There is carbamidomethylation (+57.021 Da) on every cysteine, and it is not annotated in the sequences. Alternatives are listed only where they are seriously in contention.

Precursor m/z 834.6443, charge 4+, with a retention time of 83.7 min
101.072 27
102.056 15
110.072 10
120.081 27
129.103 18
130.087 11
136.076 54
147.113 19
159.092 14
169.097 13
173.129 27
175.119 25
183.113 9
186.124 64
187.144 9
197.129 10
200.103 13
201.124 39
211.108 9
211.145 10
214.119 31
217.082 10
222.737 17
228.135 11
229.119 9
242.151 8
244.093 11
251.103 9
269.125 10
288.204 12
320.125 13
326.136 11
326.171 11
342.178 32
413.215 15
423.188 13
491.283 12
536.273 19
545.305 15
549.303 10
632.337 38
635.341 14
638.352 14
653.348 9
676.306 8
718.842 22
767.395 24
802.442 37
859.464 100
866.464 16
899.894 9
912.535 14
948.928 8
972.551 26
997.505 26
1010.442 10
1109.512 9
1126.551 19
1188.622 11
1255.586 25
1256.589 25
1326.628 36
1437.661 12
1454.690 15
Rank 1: EVDPLVYNMSHEDPGNVSYSEIGGLSEQIR as its M+1 isotope
Probability correct: 0.90
Elemental formula: C143H220N38O52S | Intensity explained: 43% | Bond coverage: 11 of 29 | Source protein: 26S proteasome regulatory subunit 10B (PSMC6, P62333) | Location: 114-143 | Stretches of unproven order: E1-V2, D3-V6, Y7-V17, S18-Y19, S20-E21, G24-L25, E27-Q28
Fragment ions:
101.072 27 Imm-Q
102.056 15 a1
110.072 10 Imm-H
120.081 27 ?
129.103 18 ?
130.087 11 ?
136.076 54 Imm-Y
147.113 19 ?
159.092 14 ?
169.097 13 ?
173.129 27 ?
175.119 25 y1
183.113 9 ?
186.124 64 ?
187.144 9 ?
197.129 10 ?
200.103 13 ?
201.124 39 a2
211.108 9 b2-H2O
211.145 10 ?
214.119 31 ?
217.082 10 ?
222.737 17 ?
228.135 11 int. IGG
229.119 9 b2
242.151 8 ?
244.093 11 ?
251.103 9 ?
269.125 10 int. PGN
288.204 12 y2
320.125 13 ?
326.136 11 b3-H2O
326.171 11 int. DPL
342.178 32 ?
413.215 15 ?
423.188 13 b4-H2O
491.283 12 ?
536.273 19 b5-H2O
545.305 15 y4
549.303 10 ?
632.337 38 y5
635.341 14 b6-H2O
638.352 14 ?
653.348 9 b6
676.306 8 ?
718.842 22 ?
767.395 24 ?
802.442 37 y7
859.464 100 y8
866.464 16 ?
899.894 9 ?
912.535 14 ?
948.928 8 b17^2+
972.551 26 y9
997.505 26 ?
1010.442 10 ?
1109.512 9 ?
1126.551 19 ?
1188.622 11 y11
1255.586 25 ?
1256.589 25 ?
1326.628 36 ?
1437.661 12 ?
1454.690 15 ?

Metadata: This sample is of Homo sapiens origin. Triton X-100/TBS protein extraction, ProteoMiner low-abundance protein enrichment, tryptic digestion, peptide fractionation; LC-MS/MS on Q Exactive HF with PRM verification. Digestion: trypsin. The method of fragmentation was HCD.